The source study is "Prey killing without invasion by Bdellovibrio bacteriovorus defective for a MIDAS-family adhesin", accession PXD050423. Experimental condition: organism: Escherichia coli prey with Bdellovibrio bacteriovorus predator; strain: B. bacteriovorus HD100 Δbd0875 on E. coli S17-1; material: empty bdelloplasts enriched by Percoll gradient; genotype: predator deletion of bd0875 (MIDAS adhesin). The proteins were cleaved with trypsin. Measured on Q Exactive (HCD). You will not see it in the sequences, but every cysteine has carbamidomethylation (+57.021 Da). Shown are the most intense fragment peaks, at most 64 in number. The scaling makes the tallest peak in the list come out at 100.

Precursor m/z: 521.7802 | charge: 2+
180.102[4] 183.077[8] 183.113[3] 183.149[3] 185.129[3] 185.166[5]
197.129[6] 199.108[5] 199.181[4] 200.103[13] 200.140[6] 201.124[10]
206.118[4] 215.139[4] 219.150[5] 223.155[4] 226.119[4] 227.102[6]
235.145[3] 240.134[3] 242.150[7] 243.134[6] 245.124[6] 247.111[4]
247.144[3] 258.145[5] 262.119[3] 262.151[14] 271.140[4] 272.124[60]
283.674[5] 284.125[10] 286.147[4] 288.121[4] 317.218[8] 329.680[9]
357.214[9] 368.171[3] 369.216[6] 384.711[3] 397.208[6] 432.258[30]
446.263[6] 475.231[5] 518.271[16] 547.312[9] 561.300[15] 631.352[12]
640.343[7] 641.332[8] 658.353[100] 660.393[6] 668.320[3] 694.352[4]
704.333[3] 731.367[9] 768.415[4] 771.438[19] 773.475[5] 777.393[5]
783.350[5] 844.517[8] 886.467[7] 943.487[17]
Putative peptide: VGDLPEGLSR
P(correct): 99%
Alternatives: none
Calculated mass: 1041.5455 Da
Precursor error: +0.4 ppm
Matched intensity: 59%
Cleavages seen: 8 of 9
Precursor neutral mass: 1041.546 Da
Assignments: 658.353 [y6]; 272.124 [b3]; 432.258 [y4]; 771.438 [y7]; 943.487 [y9]; 561.300 [y5]; 262.151 [y2]; 201.124 [internal LS]; 284.125 [internal PEG]; 329.680 [y6(2+)]; 641.332 [y6-17]; 640.343 [y6-18]; 886.467 [y8]; 397.208 [internal LPEG]; 227.102 [internal PE]; 245.124 [y2-17]; 199.108 [internal PE-28]; 258.145 [internal GLS]; 668.320 [b7]; 183.113 [internal LS-18]; 240.134 [internal GLS-18]